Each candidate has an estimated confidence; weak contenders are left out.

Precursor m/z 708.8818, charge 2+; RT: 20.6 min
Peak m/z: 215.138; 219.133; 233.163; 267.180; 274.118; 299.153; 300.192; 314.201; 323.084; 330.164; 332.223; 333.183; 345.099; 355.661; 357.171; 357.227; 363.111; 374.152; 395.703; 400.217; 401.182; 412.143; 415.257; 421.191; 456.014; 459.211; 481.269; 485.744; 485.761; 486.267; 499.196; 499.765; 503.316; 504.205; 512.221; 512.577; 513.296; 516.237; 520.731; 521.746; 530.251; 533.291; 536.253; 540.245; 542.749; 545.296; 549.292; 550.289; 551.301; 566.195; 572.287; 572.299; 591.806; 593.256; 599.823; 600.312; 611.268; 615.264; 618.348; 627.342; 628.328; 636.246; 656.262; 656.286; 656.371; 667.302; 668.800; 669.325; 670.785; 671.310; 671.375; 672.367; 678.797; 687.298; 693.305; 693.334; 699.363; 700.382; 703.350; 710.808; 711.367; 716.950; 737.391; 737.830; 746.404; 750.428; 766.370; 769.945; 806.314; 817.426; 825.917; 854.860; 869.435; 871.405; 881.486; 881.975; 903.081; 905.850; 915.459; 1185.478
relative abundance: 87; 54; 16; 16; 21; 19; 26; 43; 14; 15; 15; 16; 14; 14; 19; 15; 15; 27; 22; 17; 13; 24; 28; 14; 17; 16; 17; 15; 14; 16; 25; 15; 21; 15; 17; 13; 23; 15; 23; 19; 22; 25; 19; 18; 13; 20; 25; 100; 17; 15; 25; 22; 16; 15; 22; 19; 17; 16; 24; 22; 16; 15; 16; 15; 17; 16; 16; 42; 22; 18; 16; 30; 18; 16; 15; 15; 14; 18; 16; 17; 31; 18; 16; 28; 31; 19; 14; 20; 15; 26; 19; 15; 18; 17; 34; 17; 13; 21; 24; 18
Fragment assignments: y2 (219.133), y5 (503.316), y6 (618.348), y7 (746.404), b2 (215.138), b5 (572.287), b10++ (550.289), b11++ (599.823), b12++ (656.371), y3-H2O (300.192), parent-NH3++ (700.382), internal-DGKV (400.217)
Assignment: TIVEEVQDGKVIS [0.99]
Mods: none
Precursor error: -1.2 ppm
Share of listed intensity explained: 21%
Cleavages seen: 8 of 12
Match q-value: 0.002
From protein: Keratin, type I cytoskeletal 17 (KRT17, Q04695)
Residues the ladder does not order: T1-I2, V3-E5, G9-K10

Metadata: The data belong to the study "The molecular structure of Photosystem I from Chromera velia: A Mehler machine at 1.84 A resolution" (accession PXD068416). Taxonomy: Chromera velia. Conditions of this sample: extract: in-gel tryptic digest. The protein sample was treated with trypsin for digestion. Instrument for these spectra: timsTOF SCP.